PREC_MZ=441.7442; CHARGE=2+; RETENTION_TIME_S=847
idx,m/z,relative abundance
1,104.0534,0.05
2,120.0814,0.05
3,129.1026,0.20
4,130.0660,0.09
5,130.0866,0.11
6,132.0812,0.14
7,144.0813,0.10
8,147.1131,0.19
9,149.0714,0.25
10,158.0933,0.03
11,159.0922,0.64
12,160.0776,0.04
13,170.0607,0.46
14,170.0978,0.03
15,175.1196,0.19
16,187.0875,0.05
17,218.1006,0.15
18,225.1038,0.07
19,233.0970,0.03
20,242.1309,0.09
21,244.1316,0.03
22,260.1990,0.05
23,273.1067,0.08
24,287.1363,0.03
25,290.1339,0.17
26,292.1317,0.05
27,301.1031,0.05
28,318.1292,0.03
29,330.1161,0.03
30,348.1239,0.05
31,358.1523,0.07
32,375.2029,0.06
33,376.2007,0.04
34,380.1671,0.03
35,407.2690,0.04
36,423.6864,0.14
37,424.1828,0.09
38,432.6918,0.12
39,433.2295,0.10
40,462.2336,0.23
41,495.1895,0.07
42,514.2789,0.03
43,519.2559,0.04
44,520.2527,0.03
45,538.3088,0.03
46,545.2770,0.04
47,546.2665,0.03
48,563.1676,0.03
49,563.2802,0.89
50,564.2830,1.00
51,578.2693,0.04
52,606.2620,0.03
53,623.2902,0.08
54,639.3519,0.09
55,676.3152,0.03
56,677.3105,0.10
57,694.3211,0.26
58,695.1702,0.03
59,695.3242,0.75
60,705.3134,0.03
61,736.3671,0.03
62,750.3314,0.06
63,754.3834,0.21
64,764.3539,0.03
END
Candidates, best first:
1) KDTMFIK [good, 90%]
Mods: none | Molecular formula: C40H67N9O11S | Theoretical neutral mass: 881.4681 Da | Share of listed intensity explained: 15% | Bonds covered: 6 of 6 | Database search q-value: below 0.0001 | Protein: Phosphoenolpyruvate synthase (ppsA, Q6LY97) | Residues: 248-254 | Taxon: Methanococcus maripaludis
What each peak is: y6 at 754.3834 | y1-H2O at 129.1026 | y1 at 147.1131 | y1-NH3 at 130.0866 | prec-NH3^2 at 433.2295 | y5 at 639.3519 | b5 at 623.2902 | F immonium at 120.0814 | y2 at 260.1990 | M immonium at 104.0534 | y3 at 407.2690 | b2 at 244.1316 | b5-NH3 at 606.2620 | y4 at 538.3088 | b6 at 736.3671
Likely co-fragmented peptide: WMTSAER (2+), giving y1 at 175.1196 | b2 at 318.1292 | y3 at 375.2029 | y4 at 462.2336 | y5 at 563.2802 | y6 at 694.3211

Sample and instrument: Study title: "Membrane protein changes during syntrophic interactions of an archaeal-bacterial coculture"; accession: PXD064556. The study covers Nitratidesulfovibrio vulgaris str. Hildenborough and Methanococcus maripaludis S2. Sample details: material: whole cells; medium: CCMA medium, anaerobic, 37 °C; time: stationary phase. Peptides were produced with trypsin as the protease. The measurements used Orbitrap Exploris 480 as the mass spectrometer and HCD for fragmentation.